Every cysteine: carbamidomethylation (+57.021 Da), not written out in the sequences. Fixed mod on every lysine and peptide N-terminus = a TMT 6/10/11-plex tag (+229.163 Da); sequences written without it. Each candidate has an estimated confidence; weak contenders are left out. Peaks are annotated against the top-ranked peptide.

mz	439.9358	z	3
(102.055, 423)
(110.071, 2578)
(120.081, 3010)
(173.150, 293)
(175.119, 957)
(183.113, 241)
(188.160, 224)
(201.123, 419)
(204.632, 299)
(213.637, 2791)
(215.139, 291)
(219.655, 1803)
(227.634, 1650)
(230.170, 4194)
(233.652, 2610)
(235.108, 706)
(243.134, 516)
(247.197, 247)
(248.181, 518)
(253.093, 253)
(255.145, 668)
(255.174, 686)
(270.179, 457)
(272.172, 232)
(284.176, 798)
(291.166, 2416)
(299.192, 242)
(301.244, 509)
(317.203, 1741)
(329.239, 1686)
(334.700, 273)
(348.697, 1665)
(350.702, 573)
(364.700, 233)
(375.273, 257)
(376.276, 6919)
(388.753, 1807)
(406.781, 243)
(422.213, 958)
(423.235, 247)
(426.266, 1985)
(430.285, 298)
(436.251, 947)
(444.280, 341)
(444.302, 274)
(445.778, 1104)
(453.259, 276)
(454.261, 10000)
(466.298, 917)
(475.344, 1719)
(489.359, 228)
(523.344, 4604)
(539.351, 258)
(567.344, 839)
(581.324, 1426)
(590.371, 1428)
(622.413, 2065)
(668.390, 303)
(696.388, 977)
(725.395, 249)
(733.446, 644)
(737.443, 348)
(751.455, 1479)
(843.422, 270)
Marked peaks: y1 +K (376.276) | y2 +F (523.344) | y3 +V (622.413) | y4 +E (751.455) | b1 +S (317.203) | b2 +H (454.261) | b2^2 (227.634) | b3 +I (567.344) | b3^2 (284.176) | b4 +E (696.388) | b4^2 (348.697) | y4-H2O (733.446) | b2-H2O (436.251) | a2 (426.266) | a3 (539.351) | a4 (668.390) | internal IE-CO (215.139) | internal IE (243.134) | imm(E) (102.055) | imm(H) (110.071) | imm(F) (120.081) | tag ion (230.170)
Best candidate: SHIEVFK, 0.99
Mods: only the fixed ones; Molecular formula: C56[13C]8H102N12[15N]2O15; Theoretical neutral mass: 1316.7858 Da; Mass error: -0.2 ppm; Intensity explained: 60%; Precursor neutral mass: 1316.786 Da; Order taken from the database: none

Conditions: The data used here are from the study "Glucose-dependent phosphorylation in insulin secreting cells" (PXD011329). Sample organism: Rattus norvegicus. Recorded for this sample: strain: INS-1E; material: cell lysate; medium: Krebs-Ringer bicarbonate HEPES buffer; multiplexed conditions: high glucose 16.7 mM and low glucose 2.5 mM at 5, 30 and 60 min. Proteolysis was carried out with trypsin. MS used: LTQ Orbitrap Elite.